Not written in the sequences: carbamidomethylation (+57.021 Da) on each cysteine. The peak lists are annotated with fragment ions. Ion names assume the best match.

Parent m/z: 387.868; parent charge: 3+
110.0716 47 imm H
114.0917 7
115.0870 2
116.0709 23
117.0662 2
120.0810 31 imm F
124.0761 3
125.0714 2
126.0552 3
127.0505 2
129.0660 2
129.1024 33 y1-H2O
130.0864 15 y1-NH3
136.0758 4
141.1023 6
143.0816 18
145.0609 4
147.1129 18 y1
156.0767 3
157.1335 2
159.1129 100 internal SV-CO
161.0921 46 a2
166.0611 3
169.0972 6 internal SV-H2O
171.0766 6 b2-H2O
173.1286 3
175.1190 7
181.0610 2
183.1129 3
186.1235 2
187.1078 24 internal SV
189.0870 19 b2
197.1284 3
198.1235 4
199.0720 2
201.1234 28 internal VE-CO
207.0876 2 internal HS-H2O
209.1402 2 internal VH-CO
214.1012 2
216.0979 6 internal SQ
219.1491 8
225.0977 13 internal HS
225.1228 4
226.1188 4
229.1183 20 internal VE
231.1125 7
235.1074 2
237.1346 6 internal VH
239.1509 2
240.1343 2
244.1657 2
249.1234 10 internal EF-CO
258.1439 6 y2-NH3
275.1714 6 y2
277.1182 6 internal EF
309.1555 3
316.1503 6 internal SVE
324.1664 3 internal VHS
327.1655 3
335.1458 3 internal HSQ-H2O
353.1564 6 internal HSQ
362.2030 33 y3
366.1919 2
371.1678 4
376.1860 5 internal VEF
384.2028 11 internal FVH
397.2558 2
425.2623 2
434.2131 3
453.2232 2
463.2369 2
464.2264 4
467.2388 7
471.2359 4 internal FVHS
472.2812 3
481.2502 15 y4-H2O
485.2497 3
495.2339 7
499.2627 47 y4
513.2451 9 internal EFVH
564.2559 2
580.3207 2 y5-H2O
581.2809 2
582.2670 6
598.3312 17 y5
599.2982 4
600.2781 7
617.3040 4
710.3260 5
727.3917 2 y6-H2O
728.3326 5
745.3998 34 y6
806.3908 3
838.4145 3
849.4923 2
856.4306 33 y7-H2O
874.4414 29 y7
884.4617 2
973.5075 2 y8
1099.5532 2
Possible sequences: {"TSVEFVHSQK": "99%"}
PTMs: none
Theoretical neutral mass: 1160.5826 Da
Share of listed intensity explained: 75%
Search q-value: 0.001
Organism: Spodoptera frugiperda
Observed mass: 1160.582 Da

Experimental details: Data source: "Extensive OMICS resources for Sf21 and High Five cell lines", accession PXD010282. Organisms in this study: Spodoptera frugiperda and Trichoplusia ni. enzyme=trypsin. Fragment m/z values are singly charged equivalents where a charge could be assigned, and as recorded otherwise.